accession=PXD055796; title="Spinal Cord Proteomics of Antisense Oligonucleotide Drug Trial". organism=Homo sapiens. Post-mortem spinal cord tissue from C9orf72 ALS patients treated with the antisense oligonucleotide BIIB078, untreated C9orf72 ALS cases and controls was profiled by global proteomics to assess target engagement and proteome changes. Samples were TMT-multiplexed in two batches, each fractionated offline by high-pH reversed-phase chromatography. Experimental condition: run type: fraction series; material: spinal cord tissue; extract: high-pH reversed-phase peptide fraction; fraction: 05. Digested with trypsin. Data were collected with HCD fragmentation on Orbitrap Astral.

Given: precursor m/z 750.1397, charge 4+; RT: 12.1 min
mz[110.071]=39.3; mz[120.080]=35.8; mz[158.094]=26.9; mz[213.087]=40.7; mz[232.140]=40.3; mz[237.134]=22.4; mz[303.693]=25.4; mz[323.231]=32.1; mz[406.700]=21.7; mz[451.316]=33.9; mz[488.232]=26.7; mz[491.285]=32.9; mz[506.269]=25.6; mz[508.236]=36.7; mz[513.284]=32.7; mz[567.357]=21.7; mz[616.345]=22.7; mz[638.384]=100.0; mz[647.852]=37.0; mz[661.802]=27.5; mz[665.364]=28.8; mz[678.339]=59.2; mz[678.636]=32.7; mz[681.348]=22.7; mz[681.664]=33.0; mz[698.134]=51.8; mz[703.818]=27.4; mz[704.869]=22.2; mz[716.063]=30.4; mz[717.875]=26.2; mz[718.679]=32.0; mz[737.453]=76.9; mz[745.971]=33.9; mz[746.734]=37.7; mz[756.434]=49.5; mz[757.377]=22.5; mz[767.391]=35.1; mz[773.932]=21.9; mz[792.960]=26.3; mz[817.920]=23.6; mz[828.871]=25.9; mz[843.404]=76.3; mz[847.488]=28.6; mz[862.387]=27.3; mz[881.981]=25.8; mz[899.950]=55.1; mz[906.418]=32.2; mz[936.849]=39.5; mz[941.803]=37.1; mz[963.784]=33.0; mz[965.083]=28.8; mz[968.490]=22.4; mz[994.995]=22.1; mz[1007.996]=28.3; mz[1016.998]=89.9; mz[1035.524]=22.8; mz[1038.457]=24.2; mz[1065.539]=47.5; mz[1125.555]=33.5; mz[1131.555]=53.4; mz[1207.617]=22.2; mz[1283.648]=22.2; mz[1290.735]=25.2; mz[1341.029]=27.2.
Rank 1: (tmtpro)-YVAVMPPHIGDQPLTGAYTVTLDGR with a sodium ion in place of a proton (+21.982 Da) (unlocalised)
Chance of being right: 40%
Next best: anything else (confidence 60%)
Observed mass: 2996.530 Da
Identified fragments:
y2 +GR 232.14
y16(2+) 843.40
y17(2+) +I 899.95
y18(2+) +H 968.49
y19(2+) +P 1017.00
y19(3+) 678.34
y20(2+) +P 1065.54
b2 +(tmtpro)-YV 567.36
b3 +A 638.38
b4 +V 737.45
b12(2+) 817.92
y1-NH3 158.09
y10-NH3 1035.52
y19-H2O(2+) 1008.00
H immonium 110.07